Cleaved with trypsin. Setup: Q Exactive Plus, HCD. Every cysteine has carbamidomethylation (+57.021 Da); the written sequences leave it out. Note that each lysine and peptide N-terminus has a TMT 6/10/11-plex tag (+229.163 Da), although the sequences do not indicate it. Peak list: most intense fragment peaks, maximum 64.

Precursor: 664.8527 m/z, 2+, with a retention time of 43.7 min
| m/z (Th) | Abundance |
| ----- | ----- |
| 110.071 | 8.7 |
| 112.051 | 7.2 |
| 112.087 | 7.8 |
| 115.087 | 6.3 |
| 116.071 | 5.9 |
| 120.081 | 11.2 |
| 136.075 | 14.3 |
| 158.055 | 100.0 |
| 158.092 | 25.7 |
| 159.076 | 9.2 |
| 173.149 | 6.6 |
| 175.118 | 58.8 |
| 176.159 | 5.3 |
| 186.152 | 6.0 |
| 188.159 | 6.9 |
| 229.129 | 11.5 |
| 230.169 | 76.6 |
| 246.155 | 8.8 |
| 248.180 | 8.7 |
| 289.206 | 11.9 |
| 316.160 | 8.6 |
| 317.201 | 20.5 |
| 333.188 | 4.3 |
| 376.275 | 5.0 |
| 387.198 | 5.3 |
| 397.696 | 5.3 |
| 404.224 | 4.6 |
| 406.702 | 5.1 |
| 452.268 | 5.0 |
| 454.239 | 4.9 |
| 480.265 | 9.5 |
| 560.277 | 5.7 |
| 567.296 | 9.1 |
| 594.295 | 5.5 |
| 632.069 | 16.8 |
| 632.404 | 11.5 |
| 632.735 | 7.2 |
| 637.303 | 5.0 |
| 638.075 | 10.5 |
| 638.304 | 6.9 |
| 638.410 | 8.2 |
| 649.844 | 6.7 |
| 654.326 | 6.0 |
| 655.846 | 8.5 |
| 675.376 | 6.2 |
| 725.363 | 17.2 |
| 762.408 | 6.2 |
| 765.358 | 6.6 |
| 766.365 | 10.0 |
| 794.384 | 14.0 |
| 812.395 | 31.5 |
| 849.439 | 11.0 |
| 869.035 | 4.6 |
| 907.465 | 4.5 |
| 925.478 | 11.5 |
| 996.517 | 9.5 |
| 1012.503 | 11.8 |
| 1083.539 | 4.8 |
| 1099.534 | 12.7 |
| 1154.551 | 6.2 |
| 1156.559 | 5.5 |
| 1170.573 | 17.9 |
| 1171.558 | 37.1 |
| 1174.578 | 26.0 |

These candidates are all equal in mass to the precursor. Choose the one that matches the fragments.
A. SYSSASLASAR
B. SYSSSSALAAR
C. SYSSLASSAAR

A, that is, SYSSASLASAR. The matched b and y ions number 17 for A, 11 for B and 13 for C.

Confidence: firm, 99%
Labelled peaks: R-NH3 immonium (112.09) | Y immonium (136.08) | y1-NH3 (158.09) | internal SA (159.08) | y1 (175.12) | y2-NH3 (229.13) | cleaved tag (230.17) | y2 (246.16) | a1 (289.21) | y3-NH3 (316.16) | b1 (317.20) | y3 (333.19) | y4-NH3 (387.20) | y4 (404.22) | a2 (452.27) | b2 (480.27) | b3 (567.30) | b4 (654.33) | p-H2O 2+ (655.85) | y7 (675.38) | b5 (725.36) | y8 (762.41) | b6-H2O (794.38) | b6 (812.40) | y9 (849.44) | b7-H2O (907.47) | b7 (925.48) | b8 (996.52) | y10 (1012.50) | b9 (1083.54)